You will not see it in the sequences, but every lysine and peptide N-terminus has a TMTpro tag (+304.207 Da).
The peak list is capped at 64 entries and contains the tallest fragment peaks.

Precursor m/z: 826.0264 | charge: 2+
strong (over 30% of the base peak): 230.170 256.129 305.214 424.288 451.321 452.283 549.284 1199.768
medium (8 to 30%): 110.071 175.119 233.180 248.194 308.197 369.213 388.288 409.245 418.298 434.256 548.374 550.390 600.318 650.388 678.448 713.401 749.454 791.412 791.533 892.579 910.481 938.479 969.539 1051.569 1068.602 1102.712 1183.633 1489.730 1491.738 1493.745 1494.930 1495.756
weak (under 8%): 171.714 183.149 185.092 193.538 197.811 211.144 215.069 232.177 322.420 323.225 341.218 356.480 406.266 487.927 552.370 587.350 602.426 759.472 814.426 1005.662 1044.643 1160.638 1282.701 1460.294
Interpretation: FPPITLQVK
Probability: 99%
Modified residues: only the fixed ones
Monoisotopic mass: 1650.0366 Da
Error: +1.0 ppm
Share of listed intensity explained: 46%
Bonds covered: 8 of 8
Protein: Ladinin-1 (Lad1, P57016)
Protein's organism: Mus musculus
Precursor neutral mass: 1650.038 Da
Residues the ladder does not order: none
Labelled peaks:
- y1, 451.321
- y2, 550.390
- y3, 678.448
- y4, 791.533
- y5, 892.579
- y6, 1005.662
- y7, 1102.712
- y8, 1199.768
- b1, 452.283
- b4, 759.472
- a1, 424.288
- internal PPI, 308.197
- internal LQV, 341.218
- internal PPIT, 409.245
- internal PPITLQ, 650.388
- tag ion, 305.214

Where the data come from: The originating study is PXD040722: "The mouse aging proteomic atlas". The sample material stems from Mus musculus. Recorded for this sample: strain: C57BL/6J; genotype: wild type; mixed in run: ages 6, 15, 24 and 30 months. enzyme=trypsin. Data acquired on Orbitrap Fusion Lumos.